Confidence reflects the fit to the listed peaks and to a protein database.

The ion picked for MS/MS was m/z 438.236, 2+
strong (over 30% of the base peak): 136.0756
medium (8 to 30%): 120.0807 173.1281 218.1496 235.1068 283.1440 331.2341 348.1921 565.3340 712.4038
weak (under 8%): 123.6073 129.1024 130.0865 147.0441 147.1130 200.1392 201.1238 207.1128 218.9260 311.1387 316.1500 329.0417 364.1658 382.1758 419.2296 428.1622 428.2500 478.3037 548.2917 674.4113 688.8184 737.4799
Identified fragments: 120.08 [F immonium], 129.10 [y1-H2O], 130.09 [y1-NH3], 136.08 [Y immonium], 147.11 [y1], 200.14 [y2-H2O], 201.12 [y2-NH3], 207.11 [int. FS-CO], 218.15 [y2], 235.11 [int. FS], 283.14 [a2], 311.14 [b2], 331.23 [y3], 348.19 [y6-NH3++], 364.17 [int. FSF-H2O], 382.18 [int. FSF], 419.23 [int. SFIA], 478.30 [y4], 565.33 [y5], 712.40 [y6]
Peptide: YFSFIAK
Assignment confidence: 99%
Modified residues: none
Chemical formula: C45H62N8O10
Share of listed intensity explained: 89%
Bond coverage: 6 of 6
From protein: PTB domain-containing adapter protein ced-6 isoform X1 (LOC113504275, A0A7E5WNI0)
Position in protein: 154-160
Species: Trichoplusia ni

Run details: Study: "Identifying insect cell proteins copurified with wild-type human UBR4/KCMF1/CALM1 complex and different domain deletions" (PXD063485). Sample: Trichoplusia ni. Complexes overexpressed in High Five cells, purified by HisTrap and size-exclusion chromatography; in-solution urea denaturation, DTT/IAA, digestion with trypsin, LysC or AspN (semi-specific N-terminal search); Orbitrap Exploris 480. Recorded for this sample: strain: High Five cells; material: purified recombinant human UBR4/KCMF1/CALM1 complex with copurified insect proteins; extract: HisTrap affinity and size-exclusion purification. Proteins were digested with trypsin. Instrument = Orbitrap Exploris 480; fragmentation = HCD.